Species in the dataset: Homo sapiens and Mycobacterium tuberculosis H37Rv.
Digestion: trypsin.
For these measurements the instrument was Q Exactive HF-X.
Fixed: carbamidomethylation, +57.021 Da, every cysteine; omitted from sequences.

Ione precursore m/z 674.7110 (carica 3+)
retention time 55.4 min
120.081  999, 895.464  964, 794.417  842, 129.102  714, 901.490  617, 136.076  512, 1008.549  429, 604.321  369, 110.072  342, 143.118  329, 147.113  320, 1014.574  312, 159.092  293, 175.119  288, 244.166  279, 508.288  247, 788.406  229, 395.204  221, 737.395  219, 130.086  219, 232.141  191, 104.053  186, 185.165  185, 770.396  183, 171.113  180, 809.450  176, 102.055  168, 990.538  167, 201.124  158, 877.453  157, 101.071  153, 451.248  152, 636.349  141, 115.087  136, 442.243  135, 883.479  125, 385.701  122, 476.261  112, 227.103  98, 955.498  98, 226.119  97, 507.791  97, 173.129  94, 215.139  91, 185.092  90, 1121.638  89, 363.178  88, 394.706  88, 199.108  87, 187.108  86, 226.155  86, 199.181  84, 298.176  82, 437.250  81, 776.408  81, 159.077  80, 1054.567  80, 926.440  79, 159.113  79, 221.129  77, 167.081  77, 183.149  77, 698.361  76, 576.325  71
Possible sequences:
1. GPHALGAPSLLLTGTQLYGR: 0.99
Theoretical neutral mass: 2021.1058 Da
Error: +2.6 ppm
Matched intensity: 65%
Bonds covered: 14 of 19
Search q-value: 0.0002
From protein: Integrin alpha-IIb (ITGA2B, P08514)
Position in protein: 367-386
Species: Homo sapiens
Order taken from the database: G1-A4, G6-A7, P8-S9
Fragment annotation: 175.119 y1 +R; 232.141 y2 +G; 395.204 y3 +Y; 508.288 y4 +L; 636.349 y5 +Q; 737.395 y6 +T; 794.417 y7 +G; 895.464 y8 +T; 1008.549 y9 +L; 1121.638 y10 +L; 363.178 b4; 476.261 b5 +L; 604.321 b7 +GA; 788.406 b9 +PS; 394.706 b9++; 901.490 b10 +L; 451.248 b10++; 1014.574 b11 +L; 507.791 b11++; 776.408 y7-H2O; 877.453 y8-H2O; 990.538 y9-H2O; 770.396 b9-H2O; 385.701 b9-H2O++; 883.479 b10-H2O; 442.243 b10-H2O++; 576.325 a7; 143.118 internal LG-CO; 159.077 internal TG; 167.081 internal PS-H2O; 171.113 internal LG; 173.129 internal SL-CO; 185.092 internal PS; 201.124 internal SL; 215.139 internal LT; 226.119 internal GAP; 298.176 internal PSL; 101.071 Imm-Q; 110.072 Imm-H; 136.076 Imm-Y